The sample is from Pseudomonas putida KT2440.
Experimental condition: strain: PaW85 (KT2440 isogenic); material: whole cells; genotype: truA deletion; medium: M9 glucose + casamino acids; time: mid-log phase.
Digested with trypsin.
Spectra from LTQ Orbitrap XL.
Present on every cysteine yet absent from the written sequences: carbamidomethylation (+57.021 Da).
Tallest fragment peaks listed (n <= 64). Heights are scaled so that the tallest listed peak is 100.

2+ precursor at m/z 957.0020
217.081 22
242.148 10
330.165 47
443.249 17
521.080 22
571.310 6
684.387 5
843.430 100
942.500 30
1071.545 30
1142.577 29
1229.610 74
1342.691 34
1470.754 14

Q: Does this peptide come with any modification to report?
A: Negative.

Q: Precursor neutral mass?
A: Result 1911.989 Da; calc: (m/z − 1.00728) × 2.

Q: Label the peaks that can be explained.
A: 217.081 = b2, 242.148 = internal IQ, 330.165 = b3, 443.249 = b4, 571.310 = b5, 684.387 = b6, 843.430 = y8, 942.500 = y9, 1071.545 = y10, 1142.577 = y11, 1229.610 = y12, 1342.691 = y13, 1470.754 = y14

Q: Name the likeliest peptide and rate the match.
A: SEIIQLSAEVPSELGGQR
How sure: confident, 99%

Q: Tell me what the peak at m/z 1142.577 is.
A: The ion at m/z 1142.577 is y11, corresponding to the last 11 residues (AEVPSELGGQR), charge 1+.

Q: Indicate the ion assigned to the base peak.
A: Identity of m/z 843.430: y8 - the last 8 residues (PSELGGQR), charge 1+.